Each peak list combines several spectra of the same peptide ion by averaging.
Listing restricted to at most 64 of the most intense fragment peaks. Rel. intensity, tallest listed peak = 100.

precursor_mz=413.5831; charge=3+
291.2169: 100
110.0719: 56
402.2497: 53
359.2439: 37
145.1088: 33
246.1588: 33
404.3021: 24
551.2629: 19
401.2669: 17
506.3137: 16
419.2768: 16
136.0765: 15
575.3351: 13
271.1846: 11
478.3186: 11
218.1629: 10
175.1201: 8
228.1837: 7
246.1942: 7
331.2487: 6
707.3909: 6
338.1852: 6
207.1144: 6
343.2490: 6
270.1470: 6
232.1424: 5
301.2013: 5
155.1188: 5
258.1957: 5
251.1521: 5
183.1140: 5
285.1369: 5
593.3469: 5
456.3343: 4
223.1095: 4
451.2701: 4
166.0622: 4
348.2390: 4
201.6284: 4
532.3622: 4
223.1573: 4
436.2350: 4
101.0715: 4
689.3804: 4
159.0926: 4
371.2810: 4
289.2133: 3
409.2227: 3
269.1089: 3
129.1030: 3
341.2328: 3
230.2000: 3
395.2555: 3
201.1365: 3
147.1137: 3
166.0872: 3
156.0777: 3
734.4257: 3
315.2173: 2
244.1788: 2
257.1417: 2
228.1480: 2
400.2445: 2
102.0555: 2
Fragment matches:
mz,ion
101.0715,Imm-Q
145.1088,cleaved tag
201.6284,y2-NH3++
218.1629,a1
246.1588,b1
291.2169,y1
331.2487,a2
341.2328,b2-H2O
359.2439,b2
401.2669,y2-H2O
402.2497,y2-NH3
419.2768,y2
478.3186,a3
506.3137,b3
532.3622,y3
575.3351,b4-H2O
593.3469,b4
689.3804,b5-H2O
707.3909,b5
Peptide call: [iTRAQ4plex]-TIFSNIQK[iTRAQ4plex] (0.99)
Formula: C51[13C]6H95N13[15N]2O15
Explained intensity: 57%
Species: Plasmodium falciparum

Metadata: The analysed material came from Plasmodium falciparum. Dissociation method: HCD.